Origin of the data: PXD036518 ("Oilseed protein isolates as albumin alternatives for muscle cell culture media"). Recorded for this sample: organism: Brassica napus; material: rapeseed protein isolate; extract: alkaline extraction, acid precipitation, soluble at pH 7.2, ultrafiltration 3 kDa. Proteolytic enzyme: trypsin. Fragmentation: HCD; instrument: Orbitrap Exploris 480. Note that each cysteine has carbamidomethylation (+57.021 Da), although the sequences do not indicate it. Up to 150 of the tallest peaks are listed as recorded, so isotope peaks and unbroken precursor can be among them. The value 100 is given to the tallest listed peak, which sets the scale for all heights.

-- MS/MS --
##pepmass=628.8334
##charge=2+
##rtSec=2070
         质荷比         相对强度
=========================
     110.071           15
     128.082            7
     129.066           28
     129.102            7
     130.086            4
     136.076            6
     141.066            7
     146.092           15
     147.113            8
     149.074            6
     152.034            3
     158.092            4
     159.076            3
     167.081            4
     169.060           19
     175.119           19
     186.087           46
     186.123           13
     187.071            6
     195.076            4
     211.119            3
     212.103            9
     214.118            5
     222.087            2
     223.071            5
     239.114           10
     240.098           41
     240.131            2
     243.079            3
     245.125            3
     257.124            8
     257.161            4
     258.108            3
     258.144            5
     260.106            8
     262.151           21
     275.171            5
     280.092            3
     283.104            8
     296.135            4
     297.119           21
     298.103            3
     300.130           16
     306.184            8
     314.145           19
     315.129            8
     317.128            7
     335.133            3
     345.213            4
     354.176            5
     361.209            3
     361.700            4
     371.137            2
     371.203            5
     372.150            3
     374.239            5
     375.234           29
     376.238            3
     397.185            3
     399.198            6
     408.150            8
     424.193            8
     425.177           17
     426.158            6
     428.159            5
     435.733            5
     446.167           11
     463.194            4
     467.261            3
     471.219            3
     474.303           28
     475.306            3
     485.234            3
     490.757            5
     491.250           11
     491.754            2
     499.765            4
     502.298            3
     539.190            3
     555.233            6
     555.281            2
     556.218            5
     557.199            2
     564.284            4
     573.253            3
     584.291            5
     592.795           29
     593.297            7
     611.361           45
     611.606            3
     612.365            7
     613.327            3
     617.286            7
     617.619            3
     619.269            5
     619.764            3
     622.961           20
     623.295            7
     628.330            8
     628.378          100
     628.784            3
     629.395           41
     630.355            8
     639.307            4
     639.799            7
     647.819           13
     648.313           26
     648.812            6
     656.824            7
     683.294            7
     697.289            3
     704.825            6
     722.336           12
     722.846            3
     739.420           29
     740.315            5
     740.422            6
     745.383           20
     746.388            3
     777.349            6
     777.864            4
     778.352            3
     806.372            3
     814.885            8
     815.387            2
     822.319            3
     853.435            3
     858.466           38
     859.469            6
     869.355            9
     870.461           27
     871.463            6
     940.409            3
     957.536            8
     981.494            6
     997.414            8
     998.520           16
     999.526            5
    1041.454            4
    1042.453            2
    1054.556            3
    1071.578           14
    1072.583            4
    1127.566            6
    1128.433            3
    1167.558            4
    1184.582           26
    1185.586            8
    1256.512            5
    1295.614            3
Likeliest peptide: GQNVLDQQVQK (0.99)
Modified residues: none; Molecular formula: C52H89N17O19; Intensity explained: 18%; Observed mass: 1255.652 Da
Peak assignments:
147.113 → y1
275.171 → y2
374.239 → y3
502.298 → y4
745.383 → y6
858.466 → y7
957.536 → y8
1071.578 → y9
186.087 → b2
300.130 → b3
399.198 → b4
129.102 → y1-H2O
130.086 → y1-NH3
257.161 → y2-H2O
258.144 → y2-NH3
613.327 → y5-NH3
1054.556 → y9-NH3
169.060 → b2-NH3
283.104 → b3-NH3
158.092 → a2
371.203 → a4
746.388 → y6 M+1
859.469 → y7 M+1
1072.583 → y9 M+1